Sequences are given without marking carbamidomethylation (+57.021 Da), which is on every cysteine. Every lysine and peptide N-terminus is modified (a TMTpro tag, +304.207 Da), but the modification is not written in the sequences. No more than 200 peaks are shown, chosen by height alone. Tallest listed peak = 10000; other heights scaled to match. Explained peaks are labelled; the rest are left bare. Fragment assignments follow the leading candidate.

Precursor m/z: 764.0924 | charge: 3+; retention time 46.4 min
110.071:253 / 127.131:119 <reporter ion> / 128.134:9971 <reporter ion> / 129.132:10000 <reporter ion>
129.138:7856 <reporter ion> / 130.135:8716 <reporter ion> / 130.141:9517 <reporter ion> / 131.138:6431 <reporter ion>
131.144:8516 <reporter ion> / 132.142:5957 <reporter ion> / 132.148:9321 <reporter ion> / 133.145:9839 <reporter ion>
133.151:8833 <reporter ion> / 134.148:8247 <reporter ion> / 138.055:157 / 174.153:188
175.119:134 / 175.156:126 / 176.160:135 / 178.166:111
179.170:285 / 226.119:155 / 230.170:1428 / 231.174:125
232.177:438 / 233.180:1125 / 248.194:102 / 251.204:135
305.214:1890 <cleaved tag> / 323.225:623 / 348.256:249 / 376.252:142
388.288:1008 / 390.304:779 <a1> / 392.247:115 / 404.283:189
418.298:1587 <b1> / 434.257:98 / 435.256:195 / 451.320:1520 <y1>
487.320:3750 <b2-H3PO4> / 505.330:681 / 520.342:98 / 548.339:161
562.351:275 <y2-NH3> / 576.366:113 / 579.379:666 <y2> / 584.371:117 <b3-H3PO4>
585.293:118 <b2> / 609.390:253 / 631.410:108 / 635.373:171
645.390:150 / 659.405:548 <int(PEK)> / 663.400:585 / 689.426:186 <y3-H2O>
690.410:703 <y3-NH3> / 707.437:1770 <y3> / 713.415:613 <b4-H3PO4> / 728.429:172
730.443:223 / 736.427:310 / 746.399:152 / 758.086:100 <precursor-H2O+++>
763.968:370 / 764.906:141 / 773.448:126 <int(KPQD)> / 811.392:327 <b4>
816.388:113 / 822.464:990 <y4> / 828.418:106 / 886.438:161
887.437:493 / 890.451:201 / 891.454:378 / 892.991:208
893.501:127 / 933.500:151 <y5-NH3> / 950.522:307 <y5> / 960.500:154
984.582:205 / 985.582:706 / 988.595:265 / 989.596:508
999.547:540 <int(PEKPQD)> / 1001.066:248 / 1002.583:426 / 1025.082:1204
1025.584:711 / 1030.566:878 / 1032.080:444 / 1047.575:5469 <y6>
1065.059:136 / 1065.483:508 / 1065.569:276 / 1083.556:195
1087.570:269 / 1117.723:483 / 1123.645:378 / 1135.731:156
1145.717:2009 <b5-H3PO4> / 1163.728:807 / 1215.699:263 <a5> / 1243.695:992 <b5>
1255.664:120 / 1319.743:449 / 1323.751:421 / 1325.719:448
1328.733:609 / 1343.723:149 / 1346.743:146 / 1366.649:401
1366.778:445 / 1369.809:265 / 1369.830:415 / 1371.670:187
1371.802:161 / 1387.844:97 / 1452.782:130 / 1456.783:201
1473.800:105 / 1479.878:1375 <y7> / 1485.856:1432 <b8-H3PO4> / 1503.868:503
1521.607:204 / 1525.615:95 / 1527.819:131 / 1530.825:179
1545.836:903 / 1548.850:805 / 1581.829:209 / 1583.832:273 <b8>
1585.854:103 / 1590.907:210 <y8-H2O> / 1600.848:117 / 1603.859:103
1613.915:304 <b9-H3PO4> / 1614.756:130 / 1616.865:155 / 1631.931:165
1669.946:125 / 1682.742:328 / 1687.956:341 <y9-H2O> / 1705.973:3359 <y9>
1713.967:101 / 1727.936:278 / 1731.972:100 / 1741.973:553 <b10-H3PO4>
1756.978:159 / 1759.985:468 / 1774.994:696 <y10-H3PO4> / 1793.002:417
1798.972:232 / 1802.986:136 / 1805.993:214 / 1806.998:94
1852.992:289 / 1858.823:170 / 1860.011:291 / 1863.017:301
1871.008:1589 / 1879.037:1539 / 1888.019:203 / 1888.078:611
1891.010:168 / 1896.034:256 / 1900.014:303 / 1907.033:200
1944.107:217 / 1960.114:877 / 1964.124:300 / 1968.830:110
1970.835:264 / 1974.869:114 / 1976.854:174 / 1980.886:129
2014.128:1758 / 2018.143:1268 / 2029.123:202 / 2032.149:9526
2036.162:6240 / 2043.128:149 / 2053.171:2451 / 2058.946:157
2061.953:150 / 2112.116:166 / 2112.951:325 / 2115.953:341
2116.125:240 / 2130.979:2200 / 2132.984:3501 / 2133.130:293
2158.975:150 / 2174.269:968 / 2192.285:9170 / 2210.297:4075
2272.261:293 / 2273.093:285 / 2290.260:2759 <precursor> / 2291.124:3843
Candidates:
- IS(ph)PEKPQDQQK | fairly high, 95%
Mods: phosphorylation on S2 | Error: +0.1 ppm | Explained intensity: 61% | Bonds covered: 9 of 10 | Taxon: Rattus norvegicus

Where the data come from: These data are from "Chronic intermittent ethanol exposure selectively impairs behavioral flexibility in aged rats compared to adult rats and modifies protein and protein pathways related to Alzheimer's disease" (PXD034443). Organism(s): Rattus norvegicus. Experimental condition: material: hippocampus; time: aged (70 weeks old at start); tmt mix: ethanol gavage and water gavage rats; fraction: 21. Enzyme used for proteolysis: trypsin. MS/MS acquired on Q Exactive HF.